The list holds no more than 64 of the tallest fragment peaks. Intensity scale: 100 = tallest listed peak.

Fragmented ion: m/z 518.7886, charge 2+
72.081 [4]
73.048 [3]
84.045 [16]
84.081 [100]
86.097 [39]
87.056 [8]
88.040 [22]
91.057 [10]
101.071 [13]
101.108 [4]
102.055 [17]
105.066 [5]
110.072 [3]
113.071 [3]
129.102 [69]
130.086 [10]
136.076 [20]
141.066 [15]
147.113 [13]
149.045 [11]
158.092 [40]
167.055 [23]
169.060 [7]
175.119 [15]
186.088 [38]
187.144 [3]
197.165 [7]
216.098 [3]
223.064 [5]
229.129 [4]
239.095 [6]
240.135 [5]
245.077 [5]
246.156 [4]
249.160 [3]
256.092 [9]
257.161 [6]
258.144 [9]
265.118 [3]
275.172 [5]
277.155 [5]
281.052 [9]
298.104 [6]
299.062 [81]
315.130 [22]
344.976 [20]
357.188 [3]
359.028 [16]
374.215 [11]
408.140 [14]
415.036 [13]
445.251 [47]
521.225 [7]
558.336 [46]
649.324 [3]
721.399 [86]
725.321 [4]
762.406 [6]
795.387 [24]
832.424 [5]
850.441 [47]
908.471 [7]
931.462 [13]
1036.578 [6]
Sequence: KIDEYLQK
Probability correct: 0.90
Molecular formula: C47H77N11O15 | Theoretical neutral mass: 1035.5601 Da | Intensity explained: 35% | Source protein: Putative snare protein ykt6 (G4VBI3) | Measured neutral mass: 1035.563 Da | Order not shown by the fragments: D3-Y5
Peak labels:
m/z 84.045: immonium E-H2O
m/z 84.081: immonium K-NH3
m/z 86.097: immonium L/I
m/z 88.040: immonium D
m/z 101.071: immonium Q
m/z 101.108: a1
m/z 102.055: immonium E
m/z 129.102: y1-H2O
m/z 130.086: y1-NH3
m/z 136.076: immonium Y
m/z 147.113: y1
m/z 257.161: y2-H2O
m/z 258.144: y2-NH3
m/z 275.172: y2
m/z 649.324: b5
m/z 762.406: b6
m/z 795.387: y6
m/z 908.471: y7
Probable second peptide in the scan: NAEYLAQAR/2 at m/z 518.26, with y1 175.119, b2 186.088, y2 246.156, b3 315.130, y3 374.215, y4 445.251, y5 558.336, y6 721.399, y7 850.441

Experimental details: The biological material was derived from Schistosoma mansoni. Conditions of this sample: material: esophageal fragment; time: adult, 45 days after mouse infection. Protein cleavage by trypsin.